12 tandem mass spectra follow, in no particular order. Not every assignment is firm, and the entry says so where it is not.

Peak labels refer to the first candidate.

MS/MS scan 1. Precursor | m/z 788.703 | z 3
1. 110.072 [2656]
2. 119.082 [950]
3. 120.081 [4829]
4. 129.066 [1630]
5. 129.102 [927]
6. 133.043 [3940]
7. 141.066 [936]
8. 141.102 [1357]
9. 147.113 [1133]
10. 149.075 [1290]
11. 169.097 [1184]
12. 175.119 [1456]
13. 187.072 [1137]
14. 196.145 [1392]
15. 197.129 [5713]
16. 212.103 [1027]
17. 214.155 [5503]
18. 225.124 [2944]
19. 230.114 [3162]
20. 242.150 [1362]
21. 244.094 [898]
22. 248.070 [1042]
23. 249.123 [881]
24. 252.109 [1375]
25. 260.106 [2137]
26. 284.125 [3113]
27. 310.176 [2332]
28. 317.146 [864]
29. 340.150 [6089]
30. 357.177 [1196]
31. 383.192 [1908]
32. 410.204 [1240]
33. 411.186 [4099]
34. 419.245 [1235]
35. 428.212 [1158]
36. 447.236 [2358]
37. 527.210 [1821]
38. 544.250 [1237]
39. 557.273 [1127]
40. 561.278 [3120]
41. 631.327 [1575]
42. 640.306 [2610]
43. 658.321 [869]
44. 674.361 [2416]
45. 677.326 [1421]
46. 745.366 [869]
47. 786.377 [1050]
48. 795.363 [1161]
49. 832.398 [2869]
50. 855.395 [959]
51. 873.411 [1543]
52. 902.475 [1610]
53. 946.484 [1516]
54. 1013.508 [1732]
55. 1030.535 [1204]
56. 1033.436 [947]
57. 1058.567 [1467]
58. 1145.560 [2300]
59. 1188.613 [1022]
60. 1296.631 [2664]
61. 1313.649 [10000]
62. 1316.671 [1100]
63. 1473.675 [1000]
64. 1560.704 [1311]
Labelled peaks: y1 (147.113), y2 (310.176), y3 (447.236), y4 (561.278), y5 (674.361), y7 (902.475), y8 (1030.535), y9 (1145.560), y11 (1313.649), y12 (1473.675), y13 (1560.704), b2 (242.150), b3 (357.177), b4 (428.212), y1-H2O (129.102), y4-NH3 (544.250), y8-NH3 (1013.508), y11-NH3 (1296.631), b2-NH3 (225.124), b3-NH3 (340.150), b4-H2O (410.204), b4-NH3 (411.186), b5-H2O (557.273), b6-H2O (658.321), b7-H2O (786.377), b8-H2O (873.411), b9-H2O (1033.436), a2 (214.155), int PA-CO (141.102), int PA (169.097), int DA (187.072), int TQ-H2O (212.103), int TQ (230.114), int DQ (244.094), int SC[+57.0215] (248.070), int FT (249.123), int NH (252.109), int PAD (284.125), int TQS (317.146), int PADQD (527.210), H immonium (110.072), F immonium (120.081), C(cam) immonium (133.043)
Call: QLDAFTQSC[+57.0215]PADQDIINHYK (confident, 99%)
Explained intensity: 73%
Measured neutral mass: 2363.087 Da

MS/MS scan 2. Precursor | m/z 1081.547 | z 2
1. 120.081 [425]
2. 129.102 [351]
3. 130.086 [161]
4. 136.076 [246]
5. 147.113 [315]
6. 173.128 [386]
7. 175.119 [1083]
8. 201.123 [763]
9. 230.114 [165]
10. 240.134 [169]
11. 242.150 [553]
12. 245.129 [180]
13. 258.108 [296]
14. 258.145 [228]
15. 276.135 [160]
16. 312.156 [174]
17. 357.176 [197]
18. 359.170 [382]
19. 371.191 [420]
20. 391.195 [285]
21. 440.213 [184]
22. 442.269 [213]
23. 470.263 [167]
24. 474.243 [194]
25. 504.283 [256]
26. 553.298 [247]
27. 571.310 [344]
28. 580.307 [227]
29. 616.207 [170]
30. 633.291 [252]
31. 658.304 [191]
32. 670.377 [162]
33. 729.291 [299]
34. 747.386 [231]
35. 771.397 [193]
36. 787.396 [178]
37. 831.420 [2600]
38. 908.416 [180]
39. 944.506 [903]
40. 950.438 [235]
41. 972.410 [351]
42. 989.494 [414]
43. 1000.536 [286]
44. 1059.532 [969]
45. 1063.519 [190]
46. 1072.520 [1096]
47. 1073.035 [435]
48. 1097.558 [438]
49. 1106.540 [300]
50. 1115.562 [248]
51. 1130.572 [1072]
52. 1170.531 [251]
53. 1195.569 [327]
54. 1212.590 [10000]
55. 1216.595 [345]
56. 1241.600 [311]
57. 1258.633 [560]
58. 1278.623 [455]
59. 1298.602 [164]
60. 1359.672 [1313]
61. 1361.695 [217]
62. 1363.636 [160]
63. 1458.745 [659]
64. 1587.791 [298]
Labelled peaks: y1 (147.113), y7 (747.386), y10 (1000.536), y11 (1115.562), y12 (1278.623), y18++ (989.494), b6 (658.304), b7 (771.397), y1-H2O (129.102), y1-NH3 (130.086), y11-H2O (1097.558), p-NH3++ (1073.035), Y immonium (136.076)
Call: IAEESQLIYN[+0.9840]GPVGSLDEVK (fairly confident, 85%) / another sequence or form (doubtful, 15%)
Explained intensity: 11%
Measured neutral mass: 2161.079 Da

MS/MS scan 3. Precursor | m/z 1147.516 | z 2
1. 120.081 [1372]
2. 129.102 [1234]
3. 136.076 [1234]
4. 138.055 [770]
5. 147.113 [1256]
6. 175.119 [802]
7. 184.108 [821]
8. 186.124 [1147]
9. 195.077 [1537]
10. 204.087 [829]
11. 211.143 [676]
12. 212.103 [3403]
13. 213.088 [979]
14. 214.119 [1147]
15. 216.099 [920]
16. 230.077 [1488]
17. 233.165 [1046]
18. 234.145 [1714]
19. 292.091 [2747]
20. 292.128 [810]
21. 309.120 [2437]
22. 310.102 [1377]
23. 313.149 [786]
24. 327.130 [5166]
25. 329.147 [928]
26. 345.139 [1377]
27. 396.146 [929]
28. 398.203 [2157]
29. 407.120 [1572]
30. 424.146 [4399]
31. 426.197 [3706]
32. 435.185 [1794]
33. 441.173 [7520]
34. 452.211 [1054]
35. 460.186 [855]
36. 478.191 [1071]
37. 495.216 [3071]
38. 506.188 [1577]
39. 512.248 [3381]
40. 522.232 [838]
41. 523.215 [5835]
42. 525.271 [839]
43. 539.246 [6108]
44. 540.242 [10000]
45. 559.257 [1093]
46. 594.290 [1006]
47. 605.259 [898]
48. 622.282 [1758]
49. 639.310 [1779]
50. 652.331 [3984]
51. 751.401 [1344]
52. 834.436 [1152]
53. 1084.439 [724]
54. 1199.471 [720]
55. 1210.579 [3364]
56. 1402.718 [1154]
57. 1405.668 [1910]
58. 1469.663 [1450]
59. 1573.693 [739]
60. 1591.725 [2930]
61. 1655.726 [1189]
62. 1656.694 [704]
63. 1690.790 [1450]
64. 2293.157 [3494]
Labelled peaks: y1 (147.113), y2 (234.145), y3 (452.211), y4 (539.246), y5 (652.331), y6 (751.401), y10 (1210.579), y13 (1469.663), y15 (1655.726), b2 (212.103), b3 (327.130), b4 (441.173), b5 (540.242), b6 (639.310), y1-H2O (129.102), y3-NH3 (435.185), y7-CH4SO (834.436), y13-CH4SO (1405.668), y15-CH4SO (1591.725), y16-CH4SO (1690.790), b2-NH3 (195.077), b3-H2O (309.120), b3-NH3 (310.102), b4-NH3 (424.146), b5-H2O (522.232), b5-NH3 (523.215), b6-NH3 (622.282), a2 (184.108), a5 (512.248), int NV-CO (186.124), int PD (213.088), int NV (214.119), int TN (216.099), int DN (230.077), int PTN (313.149), int DNV (329.147), int PDNV (426.197), int PTNM[+15.9949] (460.186), int PDNVV (525.271), int PTNM[+15.9949]V (559.257)
Call: NPDNVVGEGSDPTNM[+15.9949]VISW[+31.9898]SK (fairly confident, 90%)
Explained intensity: 75%
Measured neutral mass: 2293.017 Da

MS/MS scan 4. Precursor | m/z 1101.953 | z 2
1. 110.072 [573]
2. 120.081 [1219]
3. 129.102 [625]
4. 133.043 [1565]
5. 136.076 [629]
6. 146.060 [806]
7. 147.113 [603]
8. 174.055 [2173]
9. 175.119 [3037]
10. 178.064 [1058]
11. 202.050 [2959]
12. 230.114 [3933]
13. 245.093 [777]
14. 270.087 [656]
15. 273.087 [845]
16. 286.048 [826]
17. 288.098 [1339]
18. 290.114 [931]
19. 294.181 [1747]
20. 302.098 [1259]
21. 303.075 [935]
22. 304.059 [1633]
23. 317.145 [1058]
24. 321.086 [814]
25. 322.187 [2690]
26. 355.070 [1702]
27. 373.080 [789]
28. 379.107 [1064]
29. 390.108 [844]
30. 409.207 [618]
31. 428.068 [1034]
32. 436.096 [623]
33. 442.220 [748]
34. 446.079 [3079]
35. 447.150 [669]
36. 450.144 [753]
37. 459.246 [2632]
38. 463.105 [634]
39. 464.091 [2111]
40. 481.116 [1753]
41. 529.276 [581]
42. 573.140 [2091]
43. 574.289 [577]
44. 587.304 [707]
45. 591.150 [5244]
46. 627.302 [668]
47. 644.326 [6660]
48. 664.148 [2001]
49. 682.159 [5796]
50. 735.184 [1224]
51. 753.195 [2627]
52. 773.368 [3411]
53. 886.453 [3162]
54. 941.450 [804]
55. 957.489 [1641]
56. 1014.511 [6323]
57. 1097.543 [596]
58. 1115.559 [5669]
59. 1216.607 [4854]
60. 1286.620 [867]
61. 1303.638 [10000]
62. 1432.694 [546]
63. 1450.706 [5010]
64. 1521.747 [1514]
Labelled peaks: y1 (175.119), y7 (941.450), F immonium (120.081)
Call: SGSQGQEGDDSDVN[+0.9840]LEFFDR (tentative, 45%) / another sequence or form (tentative, 55%)
Measured neutral mass: 2201.891 Da

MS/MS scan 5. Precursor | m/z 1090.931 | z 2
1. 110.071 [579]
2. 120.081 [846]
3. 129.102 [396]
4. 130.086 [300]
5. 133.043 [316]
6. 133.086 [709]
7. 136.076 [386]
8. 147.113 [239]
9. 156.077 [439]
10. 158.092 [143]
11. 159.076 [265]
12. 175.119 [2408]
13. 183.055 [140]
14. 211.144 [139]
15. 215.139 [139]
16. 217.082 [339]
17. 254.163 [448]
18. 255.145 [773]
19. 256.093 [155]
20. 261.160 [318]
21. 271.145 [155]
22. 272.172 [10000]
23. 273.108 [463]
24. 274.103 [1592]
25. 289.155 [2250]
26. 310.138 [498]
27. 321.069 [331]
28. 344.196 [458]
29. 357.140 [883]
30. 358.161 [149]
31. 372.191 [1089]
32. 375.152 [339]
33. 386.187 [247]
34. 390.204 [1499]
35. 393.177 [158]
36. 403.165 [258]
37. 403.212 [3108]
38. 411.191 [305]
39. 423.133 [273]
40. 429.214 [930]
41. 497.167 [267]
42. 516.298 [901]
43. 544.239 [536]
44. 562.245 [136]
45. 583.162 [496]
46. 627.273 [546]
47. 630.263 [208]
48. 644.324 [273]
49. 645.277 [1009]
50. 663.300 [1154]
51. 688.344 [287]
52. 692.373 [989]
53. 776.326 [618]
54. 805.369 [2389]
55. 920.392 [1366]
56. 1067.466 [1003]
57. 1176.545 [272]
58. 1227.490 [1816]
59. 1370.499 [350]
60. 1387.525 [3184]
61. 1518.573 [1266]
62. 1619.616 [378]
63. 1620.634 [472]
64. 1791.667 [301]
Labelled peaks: y1 (175.119), y2 (272.172), y3 (403.212), y4 (516.298), y6 (805.369), y7 (920.392), y8 (1067.466), y9 (1227.490), y10 (1387.525), y11 (1518.573), y12 (1619.616), y14 (1791.667), b2 (289.155), b3 (390.204), b6 (663.300), y1-NH3 (158.092), y2-H2O (254.163), y2-NH3 (255.145), y3-NH3 (386.187), y10-NH3 (1370.499), b2-H2O (271.145), b3-H2O (372.191), b4-H2O (429.214), b5-H2O (544.239), b7-H2O (776.326), a2 (261.160), int TG (159.076), int LT (215.139), int DT (217.082), int TGD-H2O (256.093), int TGD (274.103), int C[+57.0215]C[+57.0215] (321.069), int TGDT (375.152), int C[+57.0215]EL (403.165), int C[+57.0215]FD (423.133), int C[+57.0215]C[+57.0215]FD (583.162), F immonium (120.081), C(cam) immonium (133.043)
Call: [+27.9949]-FLTGDTMC[+57.0215]C[+57.0215]FDC[+57.0215]ELMPR (leaning, 75%) / another sequence or form (doubtful, 25%)
Measured neutral mass: 2179.847 Da

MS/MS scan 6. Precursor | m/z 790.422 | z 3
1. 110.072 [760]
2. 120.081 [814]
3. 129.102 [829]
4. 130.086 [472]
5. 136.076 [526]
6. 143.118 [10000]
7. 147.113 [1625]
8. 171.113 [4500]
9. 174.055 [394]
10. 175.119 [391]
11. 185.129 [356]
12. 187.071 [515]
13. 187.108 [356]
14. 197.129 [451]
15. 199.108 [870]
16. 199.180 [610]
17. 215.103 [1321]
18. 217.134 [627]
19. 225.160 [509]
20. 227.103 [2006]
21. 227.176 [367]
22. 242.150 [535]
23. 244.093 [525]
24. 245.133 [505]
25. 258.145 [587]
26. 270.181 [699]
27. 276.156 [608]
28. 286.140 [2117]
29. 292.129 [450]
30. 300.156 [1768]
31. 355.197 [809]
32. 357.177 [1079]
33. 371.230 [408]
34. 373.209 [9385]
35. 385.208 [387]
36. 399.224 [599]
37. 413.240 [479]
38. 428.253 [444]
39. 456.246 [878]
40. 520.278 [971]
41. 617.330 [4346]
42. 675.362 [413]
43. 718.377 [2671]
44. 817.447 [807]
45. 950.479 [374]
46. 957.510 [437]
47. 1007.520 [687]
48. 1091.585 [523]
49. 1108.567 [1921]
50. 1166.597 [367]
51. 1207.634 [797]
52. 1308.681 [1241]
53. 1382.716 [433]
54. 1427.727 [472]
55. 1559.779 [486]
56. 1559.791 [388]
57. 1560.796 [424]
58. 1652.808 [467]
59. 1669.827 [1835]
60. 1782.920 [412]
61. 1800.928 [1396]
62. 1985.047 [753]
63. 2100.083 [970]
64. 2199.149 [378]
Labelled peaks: y1 (147.113), y2 (276.156), y3 (373.209), y3++ (187.108), y4 (520.278), y5 (617.330), y6 (718.377), y7 (817.447), y8 (1007.520), y9 (1108.567), y10 (1207.634), y11 (1308.681), y14 (1559.791), y16 (1800.928), y17++ (957.510), y18 (1985.047), y19 (2100.083), y20 (2199.149), b2 (171.113), b3 (270.181), b4 (385.208), b5 (456.246), y1-H2O (129.102), y1-NH3 (130.086), y2-H2O (258.145), y3-H2O (355.197), y12-H2O (1427.727), y15-H2O (1669.827), y16-H2O (1782.920), a2 (143.118), a5 (428.253), int AL (185.129), int DA (187.071), int TP (199.108), int LL-CO (199.180), int VD (215.103), int PE (227.103), int LL (227.176), int LQ (242.150), int VDA (286.140), int TW[+3.9949] (292.129), int DAL (300.156), int IVDA (399.224), int DALL (413.240), H immonium (110.072), F immonium (120.081), y14 isotope (1560.796)
Call: GIVDALLQGGHTVTW[+3.9949]VTPFPEK (fairly confident, 90%)
Explained intensity: 89%
Measured neutral mass: 2368.244 Da

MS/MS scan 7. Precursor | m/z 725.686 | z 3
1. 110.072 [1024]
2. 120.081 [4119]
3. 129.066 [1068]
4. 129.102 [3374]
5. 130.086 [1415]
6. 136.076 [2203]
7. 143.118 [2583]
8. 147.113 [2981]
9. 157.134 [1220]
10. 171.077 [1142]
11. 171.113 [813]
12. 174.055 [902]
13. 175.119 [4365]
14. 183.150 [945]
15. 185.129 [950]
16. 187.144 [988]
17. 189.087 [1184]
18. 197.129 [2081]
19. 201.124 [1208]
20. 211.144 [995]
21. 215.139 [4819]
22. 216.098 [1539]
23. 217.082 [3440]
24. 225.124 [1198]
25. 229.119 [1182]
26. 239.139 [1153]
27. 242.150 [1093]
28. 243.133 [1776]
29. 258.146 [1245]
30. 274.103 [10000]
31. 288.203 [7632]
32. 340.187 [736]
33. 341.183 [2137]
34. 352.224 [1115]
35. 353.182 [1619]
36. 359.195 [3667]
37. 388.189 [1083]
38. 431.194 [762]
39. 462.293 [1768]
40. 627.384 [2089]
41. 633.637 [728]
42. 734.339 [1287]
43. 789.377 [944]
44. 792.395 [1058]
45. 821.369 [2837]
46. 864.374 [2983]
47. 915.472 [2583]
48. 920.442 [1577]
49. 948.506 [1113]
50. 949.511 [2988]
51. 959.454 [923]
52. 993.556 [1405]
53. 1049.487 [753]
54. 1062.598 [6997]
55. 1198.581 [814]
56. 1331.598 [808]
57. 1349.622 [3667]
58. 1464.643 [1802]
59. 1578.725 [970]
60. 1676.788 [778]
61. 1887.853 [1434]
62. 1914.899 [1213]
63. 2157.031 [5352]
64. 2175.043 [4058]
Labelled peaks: y1 (175.119), y2 (288.203), y5 (627.384), y8 (915.472), y11 (1198.581), y13 (1464.643), y14++ (789.377), y15 (1676.788), b2 (243.133), b7 (864.374), b17 (1887.853), y17-H2O (1914.899), b2-H2O (225.124), b3-H2O (353.182), b8-H2O (959.454), a2 (215.139), p (2175.043), int PLE (340.187)
Call: ELQQVIDLGPEGC[+57.0215]APLEIR and a calcium ion in place of two protons (+37.947 Da), position not fixed by the fragments (fairly confident, 90%)
Measured neutral mass: 2174.036 Da

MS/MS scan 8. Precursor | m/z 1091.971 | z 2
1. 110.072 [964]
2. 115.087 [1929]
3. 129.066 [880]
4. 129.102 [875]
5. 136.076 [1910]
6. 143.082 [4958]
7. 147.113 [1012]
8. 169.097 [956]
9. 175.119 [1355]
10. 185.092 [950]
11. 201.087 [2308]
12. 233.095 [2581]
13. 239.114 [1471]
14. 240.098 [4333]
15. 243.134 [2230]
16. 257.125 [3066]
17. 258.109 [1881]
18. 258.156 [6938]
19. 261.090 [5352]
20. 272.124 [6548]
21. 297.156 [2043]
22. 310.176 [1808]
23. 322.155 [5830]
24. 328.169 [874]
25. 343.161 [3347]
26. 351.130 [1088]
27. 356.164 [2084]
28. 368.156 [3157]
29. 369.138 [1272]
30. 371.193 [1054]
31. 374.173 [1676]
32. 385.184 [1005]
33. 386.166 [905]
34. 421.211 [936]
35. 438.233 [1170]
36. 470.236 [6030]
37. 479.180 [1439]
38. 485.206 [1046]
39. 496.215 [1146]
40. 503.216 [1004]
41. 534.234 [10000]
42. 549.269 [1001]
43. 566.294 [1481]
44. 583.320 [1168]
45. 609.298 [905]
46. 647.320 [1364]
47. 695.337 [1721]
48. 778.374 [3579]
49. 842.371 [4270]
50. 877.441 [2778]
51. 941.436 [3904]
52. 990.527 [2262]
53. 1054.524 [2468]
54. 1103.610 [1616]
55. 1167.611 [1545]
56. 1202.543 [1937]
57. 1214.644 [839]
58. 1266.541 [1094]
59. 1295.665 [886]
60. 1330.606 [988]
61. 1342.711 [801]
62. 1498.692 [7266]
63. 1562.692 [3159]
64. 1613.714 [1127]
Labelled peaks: y1 (175.119), y2 (322.155), y4 (534.234), y5 (647.320), y10 (1266.541), y13 (1562.692), b2 (143.082), b3 (272.124), b4 (343.161), y2-CH4SO (258.156), y4-CH4SO (470.236), y5-CH4SO (583.320), y10-CH4SO (1202.543), y11-CH4SO (1330.606), y13-CH4SO (1498.692), y14-CH4SO (1613.714), a2 (115.087), int PAQ (297.156), int EAYD (479.180), Y immonium (136.076)
Call: AAEAYDPAQNEW[+31.9898]SALPDM[+15.9949]R (leaning, 80%) / another sequence or form (doubtful, 20%)
Measured neutral mass: 2181.927 Da

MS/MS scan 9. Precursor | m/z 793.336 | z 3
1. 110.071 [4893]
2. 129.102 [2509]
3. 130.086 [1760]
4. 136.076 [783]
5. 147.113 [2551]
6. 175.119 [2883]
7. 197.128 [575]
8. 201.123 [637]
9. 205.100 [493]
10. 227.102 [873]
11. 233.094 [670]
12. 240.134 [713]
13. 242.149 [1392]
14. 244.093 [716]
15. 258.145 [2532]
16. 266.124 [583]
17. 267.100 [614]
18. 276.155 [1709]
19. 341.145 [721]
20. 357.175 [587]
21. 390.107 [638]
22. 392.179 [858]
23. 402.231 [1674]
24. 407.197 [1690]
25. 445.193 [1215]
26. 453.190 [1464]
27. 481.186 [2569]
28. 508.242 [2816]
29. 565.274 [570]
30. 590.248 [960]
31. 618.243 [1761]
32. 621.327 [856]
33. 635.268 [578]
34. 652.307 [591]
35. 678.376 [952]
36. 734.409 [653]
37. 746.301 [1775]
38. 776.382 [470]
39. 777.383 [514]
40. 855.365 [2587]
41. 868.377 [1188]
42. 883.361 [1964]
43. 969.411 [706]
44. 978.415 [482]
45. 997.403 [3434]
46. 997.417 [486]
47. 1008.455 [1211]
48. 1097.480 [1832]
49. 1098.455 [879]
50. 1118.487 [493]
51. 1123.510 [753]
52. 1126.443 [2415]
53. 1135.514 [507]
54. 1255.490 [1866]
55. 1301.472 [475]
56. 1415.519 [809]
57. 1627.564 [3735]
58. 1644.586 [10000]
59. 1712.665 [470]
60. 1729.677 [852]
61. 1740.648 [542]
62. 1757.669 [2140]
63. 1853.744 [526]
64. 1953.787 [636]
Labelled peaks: y1 (147.113), y2 (276.155), y3 (407.197), y4 (508.242), y5 (621.327), y6 (734.409), y9 (1123.510), b4 (481.186), b5 (618.243), b6 (746.301), b7 (883.361), b8 (997.403), b9 (1126.443), b10 (1255.490), b11 (1415.519), b13 (1644.586), b14 (1757.669), y1-H2O (129.102), y1-NH3 (130.086), y2-H2O (258.145), b13-NH3 (1627.564), b14-NH3 (1740.648), b15-NH3 (1853.744), b16-H2O (1953.787), a4 (453.190), a5 (590.248), a7 (855.365), a8 (969.411), a9 (1098.455), a14 (1729.677), int TV (201.123), int TM-CO (205.100), int TM (233.094), int NE (244.093), int HQ (266.124), int C[+57.0215]ND (390.107), H immonium (110.071)
Call: C[+39.9949]TVHHQHNEEC[+57.0215]NDLITMEK (leaning, 70%) / another sequence or form (doubtful, 30%)
Measured neutral mass: 2376.986 Da

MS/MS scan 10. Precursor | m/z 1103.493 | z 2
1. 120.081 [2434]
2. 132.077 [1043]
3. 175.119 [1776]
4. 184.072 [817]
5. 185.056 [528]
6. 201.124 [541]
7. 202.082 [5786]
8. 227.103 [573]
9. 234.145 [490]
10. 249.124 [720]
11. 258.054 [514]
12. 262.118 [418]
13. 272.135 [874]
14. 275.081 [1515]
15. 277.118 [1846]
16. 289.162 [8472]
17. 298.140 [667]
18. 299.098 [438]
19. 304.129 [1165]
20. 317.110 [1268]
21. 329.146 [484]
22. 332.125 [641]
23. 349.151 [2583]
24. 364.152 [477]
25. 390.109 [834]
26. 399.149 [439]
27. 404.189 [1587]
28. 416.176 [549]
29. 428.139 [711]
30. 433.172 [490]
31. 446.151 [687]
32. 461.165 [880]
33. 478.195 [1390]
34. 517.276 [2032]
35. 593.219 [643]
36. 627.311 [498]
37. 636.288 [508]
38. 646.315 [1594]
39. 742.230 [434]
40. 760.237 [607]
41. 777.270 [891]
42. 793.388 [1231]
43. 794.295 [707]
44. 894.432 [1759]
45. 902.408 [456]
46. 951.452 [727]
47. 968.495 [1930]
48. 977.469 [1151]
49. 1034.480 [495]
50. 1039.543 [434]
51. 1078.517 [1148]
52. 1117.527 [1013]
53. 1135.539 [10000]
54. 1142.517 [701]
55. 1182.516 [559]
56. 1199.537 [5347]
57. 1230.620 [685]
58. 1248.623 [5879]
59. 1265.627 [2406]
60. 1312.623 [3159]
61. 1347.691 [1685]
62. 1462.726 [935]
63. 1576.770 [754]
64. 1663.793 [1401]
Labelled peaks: y1 (175.119), y2 (289.162), y3 (404.189), y4 (517.276), y5 (646.315), y6 (793.388), y7 (894.432), y9 (1142.517), y10 (1199.537), y11 (1312.623), b2 (202.082), b3 (349.151), b4 (478.195), b7 (794.295), y2-NH3 (272.135), y8-CH4SO (977.469), y9-CH4SO (1078.517), y10-CH4SO (1135.539), y10-NH3 (1182.516), y11-CH4SO (1248.623), y12-CH4SO (1347.691), y13-CH4SO (1462.726), y14-CH4SO (1576.770), y15-CH4SO (1663.793), b2-H2O (184.072), b2-NH3 (185.056), b3-NH3 (332.125), b4-NH3 (461.165), b7-NH3 (777.270), int TF (249.124), int NF (262.118), int FE (277.118), int SND-H2O (299.098), int SND (317.110), int NDV (329.146), int FES (364.152), int SNDV (416.176), int ESND (446.151), F immonium (120.081)
Call: SNFESNDVIGTM[+15.9949]TFELDNR as its M+1 isotope (confident, 99%)
Explained intensity: 79%
Measured neutral mass: 2204.971 Da (M+1 peak)

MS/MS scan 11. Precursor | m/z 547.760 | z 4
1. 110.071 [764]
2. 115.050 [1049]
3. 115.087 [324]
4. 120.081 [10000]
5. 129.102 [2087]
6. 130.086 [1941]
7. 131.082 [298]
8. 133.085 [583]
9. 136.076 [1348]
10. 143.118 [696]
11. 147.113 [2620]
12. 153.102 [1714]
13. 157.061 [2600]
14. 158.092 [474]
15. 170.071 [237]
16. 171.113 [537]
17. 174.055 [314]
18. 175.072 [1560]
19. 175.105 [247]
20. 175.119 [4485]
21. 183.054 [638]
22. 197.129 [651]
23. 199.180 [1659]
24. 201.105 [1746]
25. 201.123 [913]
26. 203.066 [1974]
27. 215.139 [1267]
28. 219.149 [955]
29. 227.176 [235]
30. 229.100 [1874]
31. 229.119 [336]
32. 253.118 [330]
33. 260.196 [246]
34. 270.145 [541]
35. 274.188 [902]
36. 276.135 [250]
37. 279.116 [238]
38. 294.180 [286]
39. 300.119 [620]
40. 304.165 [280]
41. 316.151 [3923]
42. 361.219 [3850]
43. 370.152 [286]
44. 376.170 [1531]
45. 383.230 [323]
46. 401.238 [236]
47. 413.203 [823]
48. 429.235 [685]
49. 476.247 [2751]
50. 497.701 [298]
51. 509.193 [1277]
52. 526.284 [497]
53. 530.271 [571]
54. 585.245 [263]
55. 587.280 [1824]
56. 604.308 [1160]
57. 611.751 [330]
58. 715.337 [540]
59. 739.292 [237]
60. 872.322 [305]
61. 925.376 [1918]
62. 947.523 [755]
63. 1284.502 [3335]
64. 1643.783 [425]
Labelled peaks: y1 (175.119), y2 (274.188), y3 (361.219), y4 (476.247), y5 (604.308), b2 (203.066), b3 (316.151), b4 (429.235), b5 (526.284), y1-NH3 (158.092), y5-NH3 (587.280), y6-H2O (739.292), y6-H2O++ (370.152), a2 (175.072), a4 (401.238), int TL-H2O (197.129), int LI-CO (199.180), int PM-CO (201.105), int VT (201.123), int TL (215.139), int LI (227.176), int PM (229.100), int DL (229.119), int MF (279.116), int PMF (376.170), F immonium (120.081)
Call: SDLIPMFVTLAQDEQDSVR with an aluminium ion in place of three protons (+23.958 Da); the site is not settled (fairly confident, 90%)
Measured neutral mass: 2187.011 Da

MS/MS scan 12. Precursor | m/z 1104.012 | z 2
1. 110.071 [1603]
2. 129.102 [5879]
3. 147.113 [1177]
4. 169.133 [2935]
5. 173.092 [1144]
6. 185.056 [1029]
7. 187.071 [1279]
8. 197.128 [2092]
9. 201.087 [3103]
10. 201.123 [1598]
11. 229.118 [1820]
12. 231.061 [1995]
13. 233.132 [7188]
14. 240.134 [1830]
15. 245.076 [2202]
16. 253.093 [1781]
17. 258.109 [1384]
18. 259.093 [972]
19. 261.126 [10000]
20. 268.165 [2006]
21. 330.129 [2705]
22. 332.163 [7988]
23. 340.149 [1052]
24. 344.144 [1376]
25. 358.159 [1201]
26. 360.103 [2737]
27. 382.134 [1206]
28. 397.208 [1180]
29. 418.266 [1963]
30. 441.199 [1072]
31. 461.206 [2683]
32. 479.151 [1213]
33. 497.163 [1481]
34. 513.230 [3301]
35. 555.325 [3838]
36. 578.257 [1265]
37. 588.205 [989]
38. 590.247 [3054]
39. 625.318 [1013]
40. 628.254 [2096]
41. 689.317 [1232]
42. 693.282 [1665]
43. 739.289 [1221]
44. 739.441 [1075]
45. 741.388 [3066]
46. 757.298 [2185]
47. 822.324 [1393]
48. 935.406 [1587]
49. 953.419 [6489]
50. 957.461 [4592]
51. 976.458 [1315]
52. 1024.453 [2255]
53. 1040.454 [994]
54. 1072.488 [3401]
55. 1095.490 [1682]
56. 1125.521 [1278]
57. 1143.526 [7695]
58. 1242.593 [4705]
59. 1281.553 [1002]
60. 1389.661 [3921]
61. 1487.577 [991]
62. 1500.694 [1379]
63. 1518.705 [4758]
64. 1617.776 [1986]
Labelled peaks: y1 (147.113), y4 (418.266), y5 (555.325), y7 (741.388), y9 (957.461), y10 (1072.488), y11 (1143.526), y12 (1242.593), y13 (1389.661), y14 (1518.705), y15 (1617.776), b2 (261.126), b3 (332.163), b4 (461.206), b5 (590.247), b6 (689.317), y1-H2O (129.102), y11-H2O (1125.521), y14-H2O (1500.694), b2-CH4SO (197.128), b3-CH4SO (268.165), b4-CH4SO (397.208), b6-CH4SO (625.318), a2 (233.132), p-NH3++ (1095.490), int AE-CO (173.092), int AD (187.071), int AE (201.087), int EV-CO (201.123), int EV (229.118), int EE (259.093), int AEE (330.129), int EEV-H2O (340.149), int EEV (358.159), H immonium (110.071)
Call: M[+15.9949]LAEEVEFVADSEGEHGTLK (confident, 99%)
Explained intensity: 67%
Protein: Pre-rRNA-processing protein TSR1 homolog (LOC118262148, A0A9R0E2N4)
Organism: Spodoptera frugiperda
Measured neutral mass: 2206.009 Da

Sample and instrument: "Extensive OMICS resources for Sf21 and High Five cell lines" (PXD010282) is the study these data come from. Species in the dataset: Spodoptera frugiperda and Trichoplusia ni. Digestion: trypsin. Note that fragments of known charge are reported as if singly charged.